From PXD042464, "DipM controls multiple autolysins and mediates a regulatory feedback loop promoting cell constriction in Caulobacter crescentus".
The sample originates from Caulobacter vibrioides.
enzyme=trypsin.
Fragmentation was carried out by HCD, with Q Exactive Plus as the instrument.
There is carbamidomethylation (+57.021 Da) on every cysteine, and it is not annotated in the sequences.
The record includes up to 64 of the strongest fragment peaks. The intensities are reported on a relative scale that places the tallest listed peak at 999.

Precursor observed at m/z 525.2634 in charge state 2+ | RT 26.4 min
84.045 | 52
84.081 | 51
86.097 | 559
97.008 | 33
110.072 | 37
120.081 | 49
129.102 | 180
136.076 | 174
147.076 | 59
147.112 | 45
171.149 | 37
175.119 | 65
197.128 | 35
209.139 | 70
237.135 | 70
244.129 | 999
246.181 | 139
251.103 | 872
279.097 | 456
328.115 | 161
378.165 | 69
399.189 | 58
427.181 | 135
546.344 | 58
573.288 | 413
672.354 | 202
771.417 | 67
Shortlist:
#1 DYVVPDDVK [0.99]
Elemental formula: C47H72N10O17
Monoisotopic mass: 1048.5077 Da
Bond coverage: 5 of 8
From protein: MoxR-like ATPase (CCNA_00601, A0A0H3C7C5)
Species: Caulobacter vibrioides
Ion assignments: 84.08 [immonium K-NH3]; 129.10 [y1-H2O]; 136.08 [immonium Y]; 147.11 [y1]; 197.13 [int VP]; 246.18 [y2]; 251.10 [a2]; 279.10 [b2]; 328.12 [int PDD]; 378.17 [b3]; 427.18 [int VPDD]; 573.29 [y5]; 672.35 [y6]; 771.42 [y7]